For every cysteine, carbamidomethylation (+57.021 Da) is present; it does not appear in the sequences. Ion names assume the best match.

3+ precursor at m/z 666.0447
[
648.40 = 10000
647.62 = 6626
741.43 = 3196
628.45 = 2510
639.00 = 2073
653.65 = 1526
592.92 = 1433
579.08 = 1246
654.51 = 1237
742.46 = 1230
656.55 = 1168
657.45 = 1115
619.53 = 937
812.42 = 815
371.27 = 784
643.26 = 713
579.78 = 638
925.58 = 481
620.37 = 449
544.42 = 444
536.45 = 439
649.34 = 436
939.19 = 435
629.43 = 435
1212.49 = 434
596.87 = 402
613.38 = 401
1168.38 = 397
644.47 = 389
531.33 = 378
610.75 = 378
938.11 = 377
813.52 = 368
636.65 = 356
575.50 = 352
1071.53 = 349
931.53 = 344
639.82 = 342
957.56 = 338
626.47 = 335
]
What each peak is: 371.27 (y7 2+) | 531.33 (y5) | 536.45 (b11 2+) | 544.42 (b5) | 592.92 (b12 2+) | 619.53 (b13-H2O 2+ or y13-NH3 2+) | 643.26 (b6) | 741.43 (y7) | 812.42 (y8) | 813.52 (y8 isotope) | 925.58 (y9) | 1071.53 (b11)
Peptide candidates:
  SLQTNVVNSGALAPLTALAR, probability 0.90
Mods: none
Chemical formula: C86H150N26O28
Mass error: +0.5 ppm
Intensity explained: 22%
Neutral mass: 1995.112 Da

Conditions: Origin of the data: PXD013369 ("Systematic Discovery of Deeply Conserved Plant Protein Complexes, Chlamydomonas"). Species of origin: Chlamydomonas reinhardtii. The sample: run type: fraction series; strain: UTEX 2337 (cell wall-less); material: whole cells; extract: nuclear extract (CelLytic PN kit); method: size exclusion fractionation (BioSep-SEC-s4000), Orbitrap Fusion; fraction: 14. Protease for the digest: trypsin. Fragment masses are of low resolution, good to about 0.5 m/z.